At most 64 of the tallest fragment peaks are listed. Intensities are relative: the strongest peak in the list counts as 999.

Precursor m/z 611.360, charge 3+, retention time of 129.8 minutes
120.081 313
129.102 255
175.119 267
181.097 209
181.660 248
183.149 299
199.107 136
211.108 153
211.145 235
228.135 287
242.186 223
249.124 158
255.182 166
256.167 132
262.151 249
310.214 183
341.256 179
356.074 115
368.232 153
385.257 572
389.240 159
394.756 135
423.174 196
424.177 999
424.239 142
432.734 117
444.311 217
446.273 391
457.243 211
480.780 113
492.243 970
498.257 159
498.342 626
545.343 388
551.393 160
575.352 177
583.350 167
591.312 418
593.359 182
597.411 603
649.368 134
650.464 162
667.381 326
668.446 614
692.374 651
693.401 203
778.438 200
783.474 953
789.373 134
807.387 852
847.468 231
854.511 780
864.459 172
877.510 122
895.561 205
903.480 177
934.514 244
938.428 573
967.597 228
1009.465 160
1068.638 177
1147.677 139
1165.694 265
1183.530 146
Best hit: VQTGAPLPTLADAVLPLR (confident, 99%)
PTMs: none; Theoretical neutral mass: 1831.0567 Da; Cleavages seen: 12 of 17; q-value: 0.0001; Organism: Mycobacterium tuberculosis
Annotation: y1 175.119, b2-NH3 211.108, b2 228.135, int VLP 310.214, y3-NH3 368.232, y3 385.257, b5 457.243, int PTLAD 498.257, y4 498.342, y11 2+ 583.350, y5 597.411, b7-H2O 649.368, b7 667.381, y6 668.446, y7 783.474, b9-H2O 847.468, y8 854.511, y9 967.597, y10 1068.638, y11-H2O 1147.677, y11 1165.694
Apparently also in the isolation window: LKVPLVSSAMDTVTESR (3+, m/z 611.66): b2 242.186, y2 262.151, b3 341.256, y4 492.243, b5 551.393, y5 591.312, b6 650.464, y7 807.387, b9 895.561, y8 938.428, y9 1009.465, y11 1183.530

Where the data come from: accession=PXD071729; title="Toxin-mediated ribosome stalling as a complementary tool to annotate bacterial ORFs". Sample from Mycobacterium tuberculosis H37Rv. Digestion was done with trypsin. Instrument: Orbitrap Eclipse.